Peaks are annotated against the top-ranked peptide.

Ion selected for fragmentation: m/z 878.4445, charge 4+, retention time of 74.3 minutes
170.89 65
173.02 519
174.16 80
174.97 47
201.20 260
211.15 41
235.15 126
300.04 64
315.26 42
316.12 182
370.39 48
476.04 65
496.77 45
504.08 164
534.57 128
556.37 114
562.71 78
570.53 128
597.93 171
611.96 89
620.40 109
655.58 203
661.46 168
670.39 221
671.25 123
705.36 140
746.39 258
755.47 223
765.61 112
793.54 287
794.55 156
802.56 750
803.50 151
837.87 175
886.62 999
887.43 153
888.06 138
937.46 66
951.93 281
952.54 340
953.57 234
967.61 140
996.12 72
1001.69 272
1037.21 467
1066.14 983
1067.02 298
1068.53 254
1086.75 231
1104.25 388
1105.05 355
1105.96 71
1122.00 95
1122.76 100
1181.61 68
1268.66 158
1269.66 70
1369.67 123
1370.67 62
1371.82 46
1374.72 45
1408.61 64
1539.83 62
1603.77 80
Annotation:
m/z 765.61: y7
m/z 967.61: y9 +MA
m/z 1068.53: y10 +T
m/z 1181.61: y11 +I
m/z 1369.67: y13 +TS
m/z 1603.77: y15 +PH
m/z 802.56: y15(2+)
m/z 837.87: y16(2+) +A
m/z 886.62: y17(2+) +P
m/z 951.93: y18(2+) +M
m/z 1001.69: y19(2+) +V
m/z 1037.21: y20(2+) +A
m/z 1086.75: y21(2+) +V
m/z 937.46: y27(3+)
m/z 1066.14: y31(3+)
m/z 1104.25: y32(3+) +D
m/z 201.20: b2 +TV
m/z 316.12: b3 +D
m/z 670.39: b13(2+)
m/z 755.47: b15(2+) +VA
m/z 173.02: a2
m/z 661.46: y6-NH3 or b13-H2O(2+)
m/z 1122.00: y22(2+) or b22(2+)
m/z 1268.66: y12 or b12
m/z 1370.67: y13 isotope
Possible identities:
- TVDPSDSRVPLTAVAVMPAPHTSITMASSDSTLR - almost certain
Mods: none
Elemental formula: C148H248N42O52S2
Share of listed intensity explained: 59%
Backbone bonds with an ion: 15 of 33
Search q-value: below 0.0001
Source protein: WD repeat-containing protein 81 (Wdr81, Q5ND34)
Position in protein: 1725-1758
Precursor neutral mass: 3509.749 Da
Residues whose order the peaks leave open: T1-V2, P4-S7, R8-A13, P20-H21, T22-S23, M26-A27, S28-R34

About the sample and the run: Sample source (organism): Mus musculus. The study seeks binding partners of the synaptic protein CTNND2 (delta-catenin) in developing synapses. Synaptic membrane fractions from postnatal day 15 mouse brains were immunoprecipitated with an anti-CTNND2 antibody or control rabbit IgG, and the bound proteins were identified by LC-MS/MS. Digestion was done with trypsin. How were the spectra acquired? On Orbitrap Fusion, using HCD. Expect fragment mass errors of up to 0.5 m/z.